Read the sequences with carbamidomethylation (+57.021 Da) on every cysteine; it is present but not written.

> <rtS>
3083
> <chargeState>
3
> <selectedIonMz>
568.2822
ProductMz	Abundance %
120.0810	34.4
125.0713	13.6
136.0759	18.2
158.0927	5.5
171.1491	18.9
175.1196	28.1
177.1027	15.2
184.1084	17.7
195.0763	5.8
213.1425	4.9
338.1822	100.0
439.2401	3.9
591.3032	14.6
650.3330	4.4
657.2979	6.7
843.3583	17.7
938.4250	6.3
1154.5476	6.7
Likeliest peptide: NPPARNPLGEGFDYR
Certainty: strong, 90%
PTMs: none
Molecular formula: C75H111N23O23
Bond coverage: 5 of 14
Measured neutral mass: 1701.825 Da
Interpreted peaks: 120.0810 is F immonium | 136.0759 is Y immonium | 158.0927 is y1-NH3 | 175.1196 is y1 | 184.1084 is a2 | 195.0763 is b2-NH3 | 338.1822 is y2 | 439.2401 is int. PARN | 650.3330 is b6 | 657.2979 is y5 | 843.3583 is y7 | 938.4250 is y8-H2O

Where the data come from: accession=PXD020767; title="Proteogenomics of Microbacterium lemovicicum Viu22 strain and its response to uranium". Biological source: Microbacterium sp. LEw-1055. The peptides come from proteins digested with trypsin. Data acquired on Q Exactive HF.